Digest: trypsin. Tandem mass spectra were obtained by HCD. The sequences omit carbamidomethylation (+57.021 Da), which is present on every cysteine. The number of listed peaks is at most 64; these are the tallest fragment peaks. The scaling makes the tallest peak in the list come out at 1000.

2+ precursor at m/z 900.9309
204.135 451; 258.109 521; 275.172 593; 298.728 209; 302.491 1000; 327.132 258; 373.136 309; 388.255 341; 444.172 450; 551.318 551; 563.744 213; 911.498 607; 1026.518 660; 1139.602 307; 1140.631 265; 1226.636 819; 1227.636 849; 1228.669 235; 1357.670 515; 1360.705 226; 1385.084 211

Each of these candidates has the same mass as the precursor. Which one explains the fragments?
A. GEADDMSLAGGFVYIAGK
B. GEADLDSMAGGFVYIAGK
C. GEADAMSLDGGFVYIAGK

Answer: C
Ion types: b and y; matched: 7 for A, 7 for B and 12 for C.

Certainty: near certain
Explained peaks:
ion	m/z
y12 M+1	1227.636
y12	1226.636
y10	1026.518
y9	911.498
y3	275.172
y5	551.318
b3	258.109
y13	1357.670
y2	204.135
b5	444.172
y4	388.255
b4	373.136
y11	1139.602